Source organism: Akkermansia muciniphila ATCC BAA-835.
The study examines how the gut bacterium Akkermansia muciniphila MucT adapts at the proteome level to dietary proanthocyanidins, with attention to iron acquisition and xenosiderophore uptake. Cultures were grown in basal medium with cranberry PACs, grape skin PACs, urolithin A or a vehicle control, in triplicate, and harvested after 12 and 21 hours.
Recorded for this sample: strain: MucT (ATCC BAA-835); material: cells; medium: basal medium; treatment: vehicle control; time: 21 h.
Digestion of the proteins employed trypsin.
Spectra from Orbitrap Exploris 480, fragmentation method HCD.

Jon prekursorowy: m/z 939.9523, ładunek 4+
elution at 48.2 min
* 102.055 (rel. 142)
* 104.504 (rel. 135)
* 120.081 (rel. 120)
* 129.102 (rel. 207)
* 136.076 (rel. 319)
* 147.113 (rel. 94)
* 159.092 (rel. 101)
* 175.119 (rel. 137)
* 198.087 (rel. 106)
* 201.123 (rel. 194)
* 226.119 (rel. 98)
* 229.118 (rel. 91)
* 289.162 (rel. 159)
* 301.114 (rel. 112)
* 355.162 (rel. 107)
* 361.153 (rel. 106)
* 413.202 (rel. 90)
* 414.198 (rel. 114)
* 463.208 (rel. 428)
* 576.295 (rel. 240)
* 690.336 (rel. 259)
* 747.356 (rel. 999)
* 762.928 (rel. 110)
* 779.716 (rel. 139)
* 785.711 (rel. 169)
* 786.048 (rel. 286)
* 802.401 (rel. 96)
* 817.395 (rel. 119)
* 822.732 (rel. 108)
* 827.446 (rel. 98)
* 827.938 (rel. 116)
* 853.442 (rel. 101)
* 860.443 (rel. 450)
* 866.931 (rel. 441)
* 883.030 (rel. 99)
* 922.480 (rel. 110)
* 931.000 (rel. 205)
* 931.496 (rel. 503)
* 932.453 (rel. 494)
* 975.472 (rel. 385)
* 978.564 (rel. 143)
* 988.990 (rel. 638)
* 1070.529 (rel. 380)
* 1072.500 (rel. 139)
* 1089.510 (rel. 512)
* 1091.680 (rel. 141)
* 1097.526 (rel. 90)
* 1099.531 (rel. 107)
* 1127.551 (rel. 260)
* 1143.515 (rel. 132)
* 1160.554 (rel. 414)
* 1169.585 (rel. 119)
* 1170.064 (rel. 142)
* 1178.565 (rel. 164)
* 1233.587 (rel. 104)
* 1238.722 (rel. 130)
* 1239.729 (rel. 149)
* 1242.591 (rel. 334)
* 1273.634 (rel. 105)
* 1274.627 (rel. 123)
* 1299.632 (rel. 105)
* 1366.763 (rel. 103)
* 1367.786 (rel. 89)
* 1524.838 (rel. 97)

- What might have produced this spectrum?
  DITTGKDANFDADRLVMLYNTELANDLGNLC[Propionamide]NR
Confidence in the match: 90%

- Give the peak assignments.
  y1 = 175.119 | y2 = 289.162 | y3 = 463.208 | y4 = 576.295 | y5 = 690.336 | y6 = 747.356 | y7 = 860.443 | y8 = 975.472 | y9 = 1089.510 | y10 = 1160.554 | y11 = 1273.634 | b2 = 229.118 | b8 = 802.401 | b15 2+ = 817.395 | b16 2+ = 866.931 | b17 2+ = 932.453 | b18 2+ = 988.990 | b19 2+ = 1070.529 | b20 2+ = 1127.551 | b21 3+ = 785.711 | b22 2+ = 1242.591 | y9-NH3 = 1072.500 | y10-NH3 = 1143.515 | b4-H2O = 413.202 | b22-H2O 2+ = 1233.587 | a2 = 201.123 | internal-DAN = 301.114 | internal-LAND = 414.198 | Imm-E = 102.055 | Imm-F = 120.081 | Imm-Y = 136.076 | b21 3+ 13C = 786.048 | y11 13C = 1274.627